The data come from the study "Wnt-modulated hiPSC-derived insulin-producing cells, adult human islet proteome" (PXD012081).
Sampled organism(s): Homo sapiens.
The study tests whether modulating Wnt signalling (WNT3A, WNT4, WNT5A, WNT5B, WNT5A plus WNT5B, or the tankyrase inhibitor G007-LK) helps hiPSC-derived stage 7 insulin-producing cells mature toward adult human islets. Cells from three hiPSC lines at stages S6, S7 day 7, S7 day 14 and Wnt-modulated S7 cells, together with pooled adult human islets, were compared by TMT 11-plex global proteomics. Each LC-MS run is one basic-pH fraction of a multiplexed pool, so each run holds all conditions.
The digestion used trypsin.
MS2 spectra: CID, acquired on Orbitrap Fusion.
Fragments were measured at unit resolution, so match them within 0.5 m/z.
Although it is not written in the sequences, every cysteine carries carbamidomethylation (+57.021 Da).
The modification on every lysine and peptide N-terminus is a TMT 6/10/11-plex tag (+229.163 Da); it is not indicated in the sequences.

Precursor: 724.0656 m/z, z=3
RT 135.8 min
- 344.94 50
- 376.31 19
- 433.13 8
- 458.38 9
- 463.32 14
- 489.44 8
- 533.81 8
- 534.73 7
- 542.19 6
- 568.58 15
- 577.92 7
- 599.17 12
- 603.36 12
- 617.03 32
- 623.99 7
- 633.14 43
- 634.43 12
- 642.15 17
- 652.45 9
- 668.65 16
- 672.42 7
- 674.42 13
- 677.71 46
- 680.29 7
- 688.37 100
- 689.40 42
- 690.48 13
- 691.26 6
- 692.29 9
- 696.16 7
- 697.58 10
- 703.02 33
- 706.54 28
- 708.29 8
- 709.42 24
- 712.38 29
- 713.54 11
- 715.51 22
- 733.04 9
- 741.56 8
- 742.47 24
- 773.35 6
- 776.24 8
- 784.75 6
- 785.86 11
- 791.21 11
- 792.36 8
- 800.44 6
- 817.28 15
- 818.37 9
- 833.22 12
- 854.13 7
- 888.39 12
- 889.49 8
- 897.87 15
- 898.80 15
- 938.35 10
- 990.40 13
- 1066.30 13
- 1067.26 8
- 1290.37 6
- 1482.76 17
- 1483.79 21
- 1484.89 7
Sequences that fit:
* IFLSTFQSEAEPQSK (very high, 99%)
PTMs: only the fixed ones
Mass error: +1.2 ppm
Matched intensity: 46%
Backbone bonds with an ion: 8 of 14
Observed mass: 2169.175 Da
Annotation:
y4	688.37
y4++	344.94
b10++	677.71
b9-H2O++	633.14
y4 13C	689.40
y9++	617.03
y1	376.31
b9++	642.15
b11	1482.76
b14++	897.87
y2	463.32
b3	603.36
y6	888.39
b11-H2O++	733.04
y6 13C	889.49
b7++	533.81
b4-H2O	672.42
y5-NH3	800.44